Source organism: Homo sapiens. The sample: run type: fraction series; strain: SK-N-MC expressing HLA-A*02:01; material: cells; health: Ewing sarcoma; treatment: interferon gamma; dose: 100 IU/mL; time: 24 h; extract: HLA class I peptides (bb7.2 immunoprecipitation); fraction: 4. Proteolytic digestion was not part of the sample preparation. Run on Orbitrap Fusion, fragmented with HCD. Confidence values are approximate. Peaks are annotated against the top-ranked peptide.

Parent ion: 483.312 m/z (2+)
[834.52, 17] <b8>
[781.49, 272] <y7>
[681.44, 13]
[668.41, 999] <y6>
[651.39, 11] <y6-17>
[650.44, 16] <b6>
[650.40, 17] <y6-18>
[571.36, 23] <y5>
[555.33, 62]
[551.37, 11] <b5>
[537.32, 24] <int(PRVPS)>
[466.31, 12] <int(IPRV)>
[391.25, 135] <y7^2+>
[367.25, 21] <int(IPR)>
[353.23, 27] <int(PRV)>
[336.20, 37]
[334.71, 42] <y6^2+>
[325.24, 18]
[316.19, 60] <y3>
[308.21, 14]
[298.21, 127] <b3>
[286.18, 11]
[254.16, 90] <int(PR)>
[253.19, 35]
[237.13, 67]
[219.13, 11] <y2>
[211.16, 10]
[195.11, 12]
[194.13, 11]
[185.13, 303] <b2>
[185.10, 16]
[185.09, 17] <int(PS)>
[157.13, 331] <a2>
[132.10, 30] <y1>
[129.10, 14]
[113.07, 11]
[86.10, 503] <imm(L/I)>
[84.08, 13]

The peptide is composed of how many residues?
9 residues long.

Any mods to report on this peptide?
No modifications to list.

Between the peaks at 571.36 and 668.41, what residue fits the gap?
Here the gap is 97.05, a match for proline (P) with its residue mass of 97.05.

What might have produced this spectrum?
AIIPRVPSL, very high

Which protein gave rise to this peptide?
Ribonuclease P protein subunit p38 (RPP38, P78345), residues 195 to 203.

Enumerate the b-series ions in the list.
b2, b3, b5, b6 and b8.

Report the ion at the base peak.
m/z 668.41 is assigned as y6, that is, the last 6 residues (PRVPSL), charge 1+.